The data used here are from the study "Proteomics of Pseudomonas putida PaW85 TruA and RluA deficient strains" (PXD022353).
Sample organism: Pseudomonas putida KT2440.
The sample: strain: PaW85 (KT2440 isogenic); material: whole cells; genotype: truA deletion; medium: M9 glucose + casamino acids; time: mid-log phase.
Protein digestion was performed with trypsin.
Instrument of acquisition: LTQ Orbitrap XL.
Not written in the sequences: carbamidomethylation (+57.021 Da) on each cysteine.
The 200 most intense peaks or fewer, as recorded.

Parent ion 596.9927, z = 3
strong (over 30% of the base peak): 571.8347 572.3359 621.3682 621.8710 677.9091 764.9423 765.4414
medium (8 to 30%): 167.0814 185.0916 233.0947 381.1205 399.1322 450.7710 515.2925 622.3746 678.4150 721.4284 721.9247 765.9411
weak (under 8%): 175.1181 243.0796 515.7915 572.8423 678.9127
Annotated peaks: y_1 at 175.1181, y_8 2+ at 450.7710, y_9 2+ at 515.2925, y_10 2+ at 571.8347, y_11 2+ at 621.3682, y_12 2+ at 677.9091, y_13 2+ at 721.4284, y_14 2+ at 764.9423, b_2-H2O at 243.0796, a_2 at 233.0947, y_9 2+ iso1 at 515.7915, y_10 2+ iso1 at 572.3359, y_10 2+ iso2 at 572.8423, y_11 2+ iso1 at 621.8710, y_11 2+ iso2 at 622.3746, y_12 2+ iso1 at 678.4150, y_12 2+ iso2 at 678.9127, y_13 2+ iso1 at 721.9247, y_14 2+ iso1 at 765.4414, y_14 2+ iso2 at 765.9411
Best match: EMSSLVLEALGNTLRR
Confidence: confident, 99%
Could also be: n/a
Calculated monoisotopic mass: 1787.9564 Da | Cleavages seen: 8 of 15 | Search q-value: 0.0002 | Residues whose order the peaks leave open: E1-M2, A9-R15